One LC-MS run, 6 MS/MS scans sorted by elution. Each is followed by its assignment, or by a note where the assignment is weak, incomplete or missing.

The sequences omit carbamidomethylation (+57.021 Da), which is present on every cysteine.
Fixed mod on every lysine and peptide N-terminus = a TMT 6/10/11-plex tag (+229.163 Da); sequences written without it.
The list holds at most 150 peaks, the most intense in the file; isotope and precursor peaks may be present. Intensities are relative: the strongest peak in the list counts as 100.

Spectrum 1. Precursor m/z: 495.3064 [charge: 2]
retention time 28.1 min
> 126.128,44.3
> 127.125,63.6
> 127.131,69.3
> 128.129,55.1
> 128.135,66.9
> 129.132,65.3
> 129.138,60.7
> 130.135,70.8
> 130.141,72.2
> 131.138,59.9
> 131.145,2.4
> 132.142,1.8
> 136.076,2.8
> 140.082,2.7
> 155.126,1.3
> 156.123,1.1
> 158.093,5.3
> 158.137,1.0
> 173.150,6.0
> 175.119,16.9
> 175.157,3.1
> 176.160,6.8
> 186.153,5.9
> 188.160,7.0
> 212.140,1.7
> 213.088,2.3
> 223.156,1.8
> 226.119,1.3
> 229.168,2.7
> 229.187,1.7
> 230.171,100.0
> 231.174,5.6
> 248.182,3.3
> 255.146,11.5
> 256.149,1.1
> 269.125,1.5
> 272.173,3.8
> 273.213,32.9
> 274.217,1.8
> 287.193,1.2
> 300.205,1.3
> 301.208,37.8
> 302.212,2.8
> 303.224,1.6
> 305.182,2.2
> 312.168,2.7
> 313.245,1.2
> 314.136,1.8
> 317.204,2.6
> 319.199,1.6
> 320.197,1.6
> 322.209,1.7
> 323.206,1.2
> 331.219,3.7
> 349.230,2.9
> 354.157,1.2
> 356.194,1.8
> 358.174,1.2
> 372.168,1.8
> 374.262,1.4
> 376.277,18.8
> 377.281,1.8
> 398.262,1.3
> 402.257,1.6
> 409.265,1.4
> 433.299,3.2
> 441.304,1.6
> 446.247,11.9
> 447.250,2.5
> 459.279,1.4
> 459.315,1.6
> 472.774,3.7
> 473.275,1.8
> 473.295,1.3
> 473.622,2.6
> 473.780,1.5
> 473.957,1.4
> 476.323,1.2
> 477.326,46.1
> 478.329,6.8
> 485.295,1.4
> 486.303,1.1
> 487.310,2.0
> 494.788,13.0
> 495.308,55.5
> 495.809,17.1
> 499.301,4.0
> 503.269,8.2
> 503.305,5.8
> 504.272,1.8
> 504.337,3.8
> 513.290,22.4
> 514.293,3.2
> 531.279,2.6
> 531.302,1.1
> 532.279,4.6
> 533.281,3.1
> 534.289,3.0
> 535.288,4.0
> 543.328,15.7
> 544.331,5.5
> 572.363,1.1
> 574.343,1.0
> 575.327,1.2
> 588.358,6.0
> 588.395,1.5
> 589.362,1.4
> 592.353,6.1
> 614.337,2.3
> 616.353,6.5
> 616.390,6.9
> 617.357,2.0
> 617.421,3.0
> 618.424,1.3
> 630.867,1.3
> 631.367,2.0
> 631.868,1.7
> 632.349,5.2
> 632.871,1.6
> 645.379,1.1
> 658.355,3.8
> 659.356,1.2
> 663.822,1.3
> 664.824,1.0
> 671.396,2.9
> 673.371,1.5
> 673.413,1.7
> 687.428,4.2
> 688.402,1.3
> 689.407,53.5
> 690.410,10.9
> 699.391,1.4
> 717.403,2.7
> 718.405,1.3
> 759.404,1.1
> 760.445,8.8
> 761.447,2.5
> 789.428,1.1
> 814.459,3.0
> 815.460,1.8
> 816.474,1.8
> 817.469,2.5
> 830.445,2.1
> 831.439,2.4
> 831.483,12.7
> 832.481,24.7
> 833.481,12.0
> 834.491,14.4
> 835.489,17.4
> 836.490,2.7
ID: none found

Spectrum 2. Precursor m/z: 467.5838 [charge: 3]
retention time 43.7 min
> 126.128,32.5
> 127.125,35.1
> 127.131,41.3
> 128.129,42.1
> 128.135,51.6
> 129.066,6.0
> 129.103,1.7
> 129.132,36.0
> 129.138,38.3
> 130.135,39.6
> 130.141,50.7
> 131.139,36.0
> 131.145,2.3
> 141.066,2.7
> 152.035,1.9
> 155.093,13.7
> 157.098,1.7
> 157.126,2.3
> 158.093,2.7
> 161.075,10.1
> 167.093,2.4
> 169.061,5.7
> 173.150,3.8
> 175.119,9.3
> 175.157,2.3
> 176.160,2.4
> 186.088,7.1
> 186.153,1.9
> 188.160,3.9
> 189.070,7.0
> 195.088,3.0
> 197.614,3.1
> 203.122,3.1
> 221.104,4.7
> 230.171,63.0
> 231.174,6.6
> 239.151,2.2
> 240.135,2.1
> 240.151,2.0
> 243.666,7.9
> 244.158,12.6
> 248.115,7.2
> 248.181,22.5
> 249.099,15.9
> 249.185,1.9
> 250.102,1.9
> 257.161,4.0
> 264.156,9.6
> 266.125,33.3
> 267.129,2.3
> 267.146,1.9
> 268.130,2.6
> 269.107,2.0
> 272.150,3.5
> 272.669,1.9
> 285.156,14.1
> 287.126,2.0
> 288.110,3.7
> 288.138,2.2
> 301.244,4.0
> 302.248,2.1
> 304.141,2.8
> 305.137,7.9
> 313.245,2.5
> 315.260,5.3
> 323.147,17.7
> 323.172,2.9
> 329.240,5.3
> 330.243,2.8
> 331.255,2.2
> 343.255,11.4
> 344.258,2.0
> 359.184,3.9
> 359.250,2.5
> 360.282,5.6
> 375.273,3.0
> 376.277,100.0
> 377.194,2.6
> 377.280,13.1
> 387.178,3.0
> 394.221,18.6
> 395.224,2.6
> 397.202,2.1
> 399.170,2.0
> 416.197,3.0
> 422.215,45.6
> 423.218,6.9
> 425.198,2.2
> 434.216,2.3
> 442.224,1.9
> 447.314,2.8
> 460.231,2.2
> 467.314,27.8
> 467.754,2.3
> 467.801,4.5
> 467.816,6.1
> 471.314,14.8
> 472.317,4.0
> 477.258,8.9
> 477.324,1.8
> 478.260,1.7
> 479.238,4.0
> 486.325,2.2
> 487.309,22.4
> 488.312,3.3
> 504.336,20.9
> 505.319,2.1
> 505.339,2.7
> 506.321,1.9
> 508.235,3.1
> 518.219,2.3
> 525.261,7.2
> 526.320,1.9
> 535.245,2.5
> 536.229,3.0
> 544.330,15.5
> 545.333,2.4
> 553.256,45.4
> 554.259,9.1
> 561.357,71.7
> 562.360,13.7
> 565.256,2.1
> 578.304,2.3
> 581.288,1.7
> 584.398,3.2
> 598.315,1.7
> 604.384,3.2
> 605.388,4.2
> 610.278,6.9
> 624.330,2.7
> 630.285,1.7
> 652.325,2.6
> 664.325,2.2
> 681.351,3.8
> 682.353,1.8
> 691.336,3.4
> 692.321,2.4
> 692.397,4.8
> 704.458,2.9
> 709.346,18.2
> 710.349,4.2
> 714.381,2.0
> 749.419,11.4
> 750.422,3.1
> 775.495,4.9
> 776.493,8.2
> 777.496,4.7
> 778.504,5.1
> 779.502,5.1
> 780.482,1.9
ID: none found

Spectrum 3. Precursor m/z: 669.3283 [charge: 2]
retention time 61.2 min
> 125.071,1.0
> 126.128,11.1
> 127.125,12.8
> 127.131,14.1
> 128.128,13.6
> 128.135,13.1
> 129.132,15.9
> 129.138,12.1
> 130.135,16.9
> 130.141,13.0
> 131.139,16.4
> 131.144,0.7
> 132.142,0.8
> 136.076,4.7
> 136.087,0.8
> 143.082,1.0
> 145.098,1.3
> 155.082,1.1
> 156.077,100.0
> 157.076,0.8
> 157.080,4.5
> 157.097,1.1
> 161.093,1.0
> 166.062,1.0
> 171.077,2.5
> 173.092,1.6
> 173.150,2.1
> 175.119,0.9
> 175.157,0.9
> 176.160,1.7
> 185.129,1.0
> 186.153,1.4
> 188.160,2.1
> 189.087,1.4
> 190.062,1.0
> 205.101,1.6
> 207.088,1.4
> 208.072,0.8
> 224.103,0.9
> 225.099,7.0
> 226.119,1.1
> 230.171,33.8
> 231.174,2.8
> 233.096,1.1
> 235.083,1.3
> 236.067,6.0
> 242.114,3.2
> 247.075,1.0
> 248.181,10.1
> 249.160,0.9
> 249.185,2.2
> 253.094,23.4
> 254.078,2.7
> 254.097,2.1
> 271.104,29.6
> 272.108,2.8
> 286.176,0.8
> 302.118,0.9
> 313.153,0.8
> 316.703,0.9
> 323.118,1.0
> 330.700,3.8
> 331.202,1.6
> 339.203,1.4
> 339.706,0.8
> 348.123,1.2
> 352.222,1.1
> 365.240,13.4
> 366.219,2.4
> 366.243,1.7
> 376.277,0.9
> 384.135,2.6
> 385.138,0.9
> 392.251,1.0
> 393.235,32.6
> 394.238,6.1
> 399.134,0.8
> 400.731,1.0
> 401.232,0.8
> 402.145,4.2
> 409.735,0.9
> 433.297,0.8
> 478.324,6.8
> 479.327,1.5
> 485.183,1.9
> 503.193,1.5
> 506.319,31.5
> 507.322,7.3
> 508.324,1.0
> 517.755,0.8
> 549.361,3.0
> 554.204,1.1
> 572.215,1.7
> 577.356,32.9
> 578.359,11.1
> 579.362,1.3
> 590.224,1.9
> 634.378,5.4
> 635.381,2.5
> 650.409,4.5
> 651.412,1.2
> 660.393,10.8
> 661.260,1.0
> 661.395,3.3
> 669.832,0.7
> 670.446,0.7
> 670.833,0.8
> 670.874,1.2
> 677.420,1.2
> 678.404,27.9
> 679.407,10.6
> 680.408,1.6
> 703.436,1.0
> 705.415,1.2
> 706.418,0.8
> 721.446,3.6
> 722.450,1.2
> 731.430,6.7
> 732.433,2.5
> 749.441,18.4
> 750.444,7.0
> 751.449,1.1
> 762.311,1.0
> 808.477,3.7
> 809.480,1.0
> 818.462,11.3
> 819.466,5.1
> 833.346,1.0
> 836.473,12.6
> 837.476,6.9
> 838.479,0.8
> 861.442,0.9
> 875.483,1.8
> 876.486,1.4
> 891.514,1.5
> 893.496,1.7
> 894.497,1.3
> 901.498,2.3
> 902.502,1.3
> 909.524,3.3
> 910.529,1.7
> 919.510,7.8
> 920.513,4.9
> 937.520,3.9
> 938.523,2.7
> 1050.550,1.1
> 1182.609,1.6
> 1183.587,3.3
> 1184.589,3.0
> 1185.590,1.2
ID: no confident match

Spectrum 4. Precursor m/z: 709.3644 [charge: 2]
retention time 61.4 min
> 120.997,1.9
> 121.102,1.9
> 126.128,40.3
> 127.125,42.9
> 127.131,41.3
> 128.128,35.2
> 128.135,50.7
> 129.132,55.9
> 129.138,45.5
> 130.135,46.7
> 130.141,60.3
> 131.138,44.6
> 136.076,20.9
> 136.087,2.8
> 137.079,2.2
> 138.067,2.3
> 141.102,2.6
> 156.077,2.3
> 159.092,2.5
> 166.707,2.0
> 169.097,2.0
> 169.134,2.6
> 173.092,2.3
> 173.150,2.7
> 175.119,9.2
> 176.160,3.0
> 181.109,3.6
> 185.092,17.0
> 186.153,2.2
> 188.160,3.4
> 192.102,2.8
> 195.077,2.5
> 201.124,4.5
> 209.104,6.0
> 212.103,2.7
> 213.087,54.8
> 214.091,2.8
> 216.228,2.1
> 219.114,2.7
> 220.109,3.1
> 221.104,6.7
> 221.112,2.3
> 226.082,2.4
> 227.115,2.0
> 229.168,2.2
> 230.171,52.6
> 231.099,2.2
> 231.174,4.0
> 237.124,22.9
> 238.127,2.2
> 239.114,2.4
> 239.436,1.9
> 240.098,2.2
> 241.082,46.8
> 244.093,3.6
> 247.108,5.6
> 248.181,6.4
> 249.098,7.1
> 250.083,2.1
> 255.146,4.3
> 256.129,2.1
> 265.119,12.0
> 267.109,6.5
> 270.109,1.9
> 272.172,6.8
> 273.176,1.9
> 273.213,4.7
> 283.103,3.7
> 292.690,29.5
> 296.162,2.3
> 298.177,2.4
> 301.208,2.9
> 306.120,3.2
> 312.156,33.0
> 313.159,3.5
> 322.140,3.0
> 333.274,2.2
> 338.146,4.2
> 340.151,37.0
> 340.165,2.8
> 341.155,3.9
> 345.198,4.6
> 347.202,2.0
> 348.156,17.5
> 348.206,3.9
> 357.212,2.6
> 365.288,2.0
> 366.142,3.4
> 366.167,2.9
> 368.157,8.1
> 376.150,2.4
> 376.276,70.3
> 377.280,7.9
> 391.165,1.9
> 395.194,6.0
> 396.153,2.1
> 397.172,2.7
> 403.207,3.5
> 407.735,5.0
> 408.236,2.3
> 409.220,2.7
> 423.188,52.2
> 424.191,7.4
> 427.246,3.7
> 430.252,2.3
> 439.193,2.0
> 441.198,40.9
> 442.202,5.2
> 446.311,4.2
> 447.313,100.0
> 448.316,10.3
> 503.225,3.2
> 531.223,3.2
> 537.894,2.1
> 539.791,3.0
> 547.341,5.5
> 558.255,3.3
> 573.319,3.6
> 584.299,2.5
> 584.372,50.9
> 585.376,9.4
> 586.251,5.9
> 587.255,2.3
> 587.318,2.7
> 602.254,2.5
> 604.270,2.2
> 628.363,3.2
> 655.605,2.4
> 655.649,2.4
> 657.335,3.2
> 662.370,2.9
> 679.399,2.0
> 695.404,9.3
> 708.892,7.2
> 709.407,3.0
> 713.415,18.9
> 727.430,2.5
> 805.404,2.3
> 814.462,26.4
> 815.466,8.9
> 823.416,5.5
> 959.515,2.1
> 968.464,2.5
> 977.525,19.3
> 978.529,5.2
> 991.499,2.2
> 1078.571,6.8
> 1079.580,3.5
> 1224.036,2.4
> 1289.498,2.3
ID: unidentified

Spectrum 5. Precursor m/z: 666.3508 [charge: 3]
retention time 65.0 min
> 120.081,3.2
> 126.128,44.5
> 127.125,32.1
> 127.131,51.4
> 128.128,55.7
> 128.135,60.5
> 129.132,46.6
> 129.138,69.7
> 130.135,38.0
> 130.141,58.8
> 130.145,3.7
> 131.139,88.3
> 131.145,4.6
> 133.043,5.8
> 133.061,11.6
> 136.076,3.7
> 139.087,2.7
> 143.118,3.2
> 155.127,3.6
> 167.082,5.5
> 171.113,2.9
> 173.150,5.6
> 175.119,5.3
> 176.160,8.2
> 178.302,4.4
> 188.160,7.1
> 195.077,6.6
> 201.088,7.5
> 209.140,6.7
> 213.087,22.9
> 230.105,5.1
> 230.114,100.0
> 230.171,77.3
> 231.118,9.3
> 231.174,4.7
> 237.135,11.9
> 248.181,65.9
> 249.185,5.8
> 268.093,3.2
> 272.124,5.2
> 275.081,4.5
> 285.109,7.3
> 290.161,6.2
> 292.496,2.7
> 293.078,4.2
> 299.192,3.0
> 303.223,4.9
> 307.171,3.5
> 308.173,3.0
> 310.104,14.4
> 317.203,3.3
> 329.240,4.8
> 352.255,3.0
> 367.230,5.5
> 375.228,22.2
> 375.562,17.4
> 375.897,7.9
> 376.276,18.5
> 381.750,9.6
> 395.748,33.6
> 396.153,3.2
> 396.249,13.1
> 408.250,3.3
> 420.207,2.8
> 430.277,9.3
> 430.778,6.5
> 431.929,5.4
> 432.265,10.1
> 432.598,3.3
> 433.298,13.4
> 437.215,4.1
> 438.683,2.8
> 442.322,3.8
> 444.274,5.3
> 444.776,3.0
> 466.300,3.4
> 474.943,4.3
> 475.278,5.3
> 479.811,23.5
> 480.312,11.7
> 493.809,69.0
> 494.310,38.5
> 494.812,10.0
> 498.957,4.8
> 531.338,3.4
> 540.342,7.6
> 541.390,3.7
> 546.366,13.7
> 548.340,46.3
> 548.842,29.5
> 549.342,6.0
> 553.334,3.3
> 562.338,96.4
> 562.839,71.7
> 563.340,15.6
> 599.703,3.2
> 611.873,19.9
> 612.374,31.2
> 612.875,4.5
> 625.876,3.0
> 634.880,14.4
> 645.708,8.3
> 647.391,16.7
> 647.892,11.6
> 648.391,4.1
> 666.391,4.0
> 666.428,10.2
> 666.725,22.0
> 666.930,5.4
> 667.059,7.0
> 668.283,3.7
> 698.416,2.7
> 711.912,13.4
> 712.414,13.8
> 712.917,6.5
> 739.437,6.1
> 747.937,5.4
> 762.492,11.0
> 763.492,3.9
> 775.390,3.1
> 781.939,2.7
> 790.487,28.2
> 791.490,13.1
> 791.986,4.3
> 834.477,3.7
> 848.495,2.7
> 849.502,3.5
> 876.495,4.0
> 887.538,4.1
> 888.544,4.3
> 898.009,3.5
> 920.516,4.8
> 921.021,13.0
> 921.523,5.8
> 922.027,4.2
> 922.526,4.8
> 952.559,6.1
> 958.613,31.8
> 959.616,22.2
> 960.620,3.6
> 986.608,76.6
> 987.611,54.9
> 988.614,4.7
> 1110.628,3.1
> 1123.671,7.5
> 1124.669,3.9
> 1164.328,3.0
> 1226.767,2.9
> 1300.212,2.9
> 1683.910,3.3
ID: no peptide assigned

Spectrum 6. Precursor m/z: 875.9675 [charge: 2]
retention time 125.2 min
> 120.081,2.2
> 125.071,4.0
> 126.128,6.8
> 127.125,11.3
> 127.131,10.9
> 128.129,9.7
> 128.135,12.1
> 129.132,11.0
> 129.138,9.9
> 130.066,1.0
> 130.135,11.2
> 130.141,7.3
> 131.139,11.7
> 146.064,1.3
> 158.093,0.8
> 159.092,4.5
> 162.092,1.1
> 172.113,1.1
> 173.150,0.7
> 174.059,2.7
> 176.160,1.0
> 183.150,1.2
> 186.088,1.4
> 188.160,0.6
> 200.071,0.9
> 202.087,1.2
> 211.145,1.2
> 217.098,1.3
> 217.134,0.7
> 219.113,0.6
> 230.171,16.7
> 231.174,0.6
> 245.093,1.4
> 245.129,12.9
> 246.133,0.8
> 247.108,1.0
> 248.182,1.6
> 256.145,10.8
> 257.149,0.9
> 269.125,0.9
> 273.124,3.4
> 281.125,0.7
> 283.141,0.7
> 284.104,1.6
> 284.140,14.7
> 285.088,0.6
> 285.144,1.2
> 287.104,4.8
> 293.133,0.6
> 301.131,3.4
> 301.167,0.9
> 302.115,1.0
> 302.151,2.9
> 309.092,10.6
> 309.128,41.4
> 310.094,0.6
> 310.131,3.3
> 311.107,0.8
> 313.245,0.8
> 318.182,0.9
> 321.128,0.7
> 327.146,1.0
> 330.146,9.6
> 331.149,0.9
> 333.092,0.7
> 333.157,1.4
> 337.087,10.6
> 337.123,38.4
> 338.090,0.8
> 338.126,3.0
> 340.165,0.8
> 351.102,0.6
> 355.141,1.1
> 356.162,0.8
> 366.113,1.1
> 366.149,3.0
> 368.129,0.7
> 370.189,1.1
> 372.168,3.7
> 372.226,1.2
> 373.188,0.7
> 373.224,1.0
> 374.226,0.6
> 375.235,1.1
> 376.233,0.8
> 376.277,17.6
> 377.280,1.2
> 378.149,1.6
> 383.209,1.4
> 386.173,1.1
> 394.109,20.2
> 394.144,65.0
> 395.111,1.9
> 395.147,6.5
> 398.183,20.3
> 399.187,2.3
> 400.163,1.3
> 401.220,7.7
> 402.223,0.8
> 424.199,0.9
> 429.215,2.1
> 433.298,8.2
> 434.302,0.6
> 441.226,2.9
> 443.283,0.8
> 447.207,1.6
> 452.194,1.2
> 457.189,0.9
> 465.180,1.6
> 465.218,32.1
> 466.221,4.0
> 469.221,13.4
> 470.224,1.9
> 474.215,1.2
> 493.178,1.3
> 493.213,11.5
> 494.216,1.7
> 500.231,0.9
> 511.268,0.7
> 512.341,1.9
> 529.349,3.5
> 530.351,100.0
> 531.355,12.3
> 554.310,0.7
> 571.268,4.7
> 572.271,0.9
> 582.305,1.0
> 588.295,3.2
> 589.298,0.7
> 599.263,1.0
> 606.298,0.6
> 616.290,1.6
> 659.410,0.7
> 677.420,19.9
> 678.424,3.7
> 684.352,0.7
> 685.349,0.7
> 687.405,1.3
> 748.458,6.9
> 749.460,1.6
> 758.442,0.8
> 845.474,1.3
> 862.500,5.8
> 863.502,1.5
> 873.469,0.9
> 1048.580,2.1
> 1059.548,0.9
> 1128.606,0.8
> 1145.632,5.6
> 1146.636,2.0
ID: no confident match

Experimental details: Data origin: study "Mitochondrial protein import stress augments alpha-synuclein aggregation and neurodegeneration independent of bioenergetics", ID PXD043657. Sample species: Mus musculus. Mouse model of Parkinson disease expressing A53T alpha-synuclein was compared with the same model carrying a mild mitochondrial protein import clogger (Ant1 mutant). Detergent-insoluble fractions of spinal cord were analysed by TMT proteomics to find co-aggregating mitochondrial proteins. Experimental condition: material: spinal cord, Triton X-100 insoluble fraction; extract: 0.5% Triton X-100 insoluble fraction. Digestion: trypsin. The measurements were made on Orbitrap Fusion Lumos.